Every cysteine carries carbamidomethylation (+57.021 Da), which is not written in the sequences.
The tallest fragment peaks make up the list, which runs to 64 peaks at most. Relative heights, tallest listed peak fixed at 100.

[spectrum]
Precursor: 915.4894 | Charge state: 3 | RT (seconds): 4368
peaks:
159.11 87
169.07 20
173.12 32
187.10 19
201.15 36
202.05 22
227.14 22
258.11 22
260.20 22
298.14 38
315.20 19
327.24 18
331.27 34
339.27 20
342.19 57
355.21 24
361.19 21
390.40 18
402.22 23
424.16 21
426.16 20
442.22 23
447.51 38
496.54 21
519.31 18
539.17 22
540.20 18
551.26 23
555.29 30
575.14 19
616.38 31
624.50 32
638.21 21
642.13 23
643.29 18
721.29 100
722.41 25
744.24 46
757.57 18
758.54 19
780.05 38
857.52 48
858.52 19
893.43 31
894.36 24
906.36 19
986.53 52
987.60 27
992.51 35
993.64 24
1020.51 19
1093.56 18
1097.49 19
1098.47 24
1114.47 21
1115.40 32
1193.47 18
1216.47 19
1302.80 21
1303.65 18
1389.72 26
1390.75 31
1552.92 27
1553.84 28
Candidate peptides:
1. AEPAWSPQLLVYSSTQELQTLAALK | near certain, 99%
Molecular formula: C125H198N30O39; Calculated monoisotopic mass: 2743.4432 Da; Precursor mass error: +1.1 ppm; Matched intensity: 46%; Bond coverage: 15 of 24; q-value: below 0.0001; Source protein: Tubulin epsilon and delta complex protein 2 (TEDC2, Q7L2K0); Location: 347-371; Organism: Homo sapiens
Labelled peaks: 159.11 is immonium W; 173.12 is a2; 201.15 is b2; 258.11 is y5²⁺; 260.20 is y2; 298.14 is b3; 331.27 is y3; 402.22 is y4; 555.29 is b5; 616.38 is y6; 642.13 is b6; 721.29 is b7-H2O; 722.41 is b7-H2O M+1; 857.52 is y8; 858.52 is y8 M+1; 986.53 is y9; 987.60 is y9 M+1; 1093.56 is b10; 1115.40 is b20²⁺; 1302.80 is y12; 1303.65 is y12 M+1; 1389.72 is y13; 1552.92 is y14; 1553.84 is y14 M+1

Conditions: Organisms in this study: Homo sapiens and Human coronavirus OC43. Sample details: strain: HEK293; material: cells. The peptides result from digestion with trypsin. Fragmentation by HCD; spectra measured on Orbitrap Fusion Lumos. Low-resolution MS/MS; allow 0.5 m/z on fragment masses.